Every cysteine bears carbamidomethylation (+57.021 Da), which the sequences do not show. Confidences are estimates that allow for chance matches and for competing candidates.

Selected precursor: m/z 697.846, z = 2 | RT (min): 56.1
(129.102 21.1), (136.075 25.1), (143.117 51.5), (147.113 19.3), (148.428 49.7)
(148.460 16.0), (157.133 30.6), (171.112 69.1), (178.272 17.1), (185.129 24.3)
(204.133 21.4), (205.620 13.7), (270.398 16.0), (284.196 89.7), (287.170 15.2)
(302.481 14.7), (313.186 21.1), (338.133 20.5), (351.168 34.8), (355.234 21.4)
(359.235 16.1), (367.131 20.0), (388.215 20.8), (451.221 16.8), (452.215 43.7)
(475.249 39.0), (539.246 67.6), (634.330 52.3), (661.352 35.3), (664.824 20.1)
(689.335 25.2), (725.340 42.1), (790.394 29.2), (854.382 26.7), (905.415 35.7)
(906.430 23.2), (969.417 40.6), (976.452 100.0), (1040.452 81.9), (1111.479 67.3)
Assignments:
y_1 147.113
y_2 204.133
y_5 539.246
y_7 725.340
y_8 854.382
y_9 969.417
y_10 1040.452
y_11 1111.479
b_2 171.112
b_3 284.196
b_4 355.234
y_1-H2O 129.102
a_2 143.117
prec-NH3^2 689.335
LA-CO internal 157.133
LA internal 185.129
Matches:
#1 GILAADESVATM(+31.99)GK [very likely]
Modified residues: dioxidation on M12
Elemental formula: C57H99N15O23S
Calculated monoisotopic mass: 1393.6759 Da
Bond coverage: 9 of 13
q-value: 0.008
Neutral mass: 1393.677 Da
Residues whose order the peaks leave open: G1-I2, S8-V9, A10-M12

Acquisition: Recorded for this sample: organism: Lepyronia quadrangularis; material: spermatostyles (pooled from several males); extract: SDS-PAGE gel slice, in-gel tryptic digest; fraction: gel slice 4. Protein cleavage by trypsin. The instrument in this experiment was Orbitrap Fusion Lumos.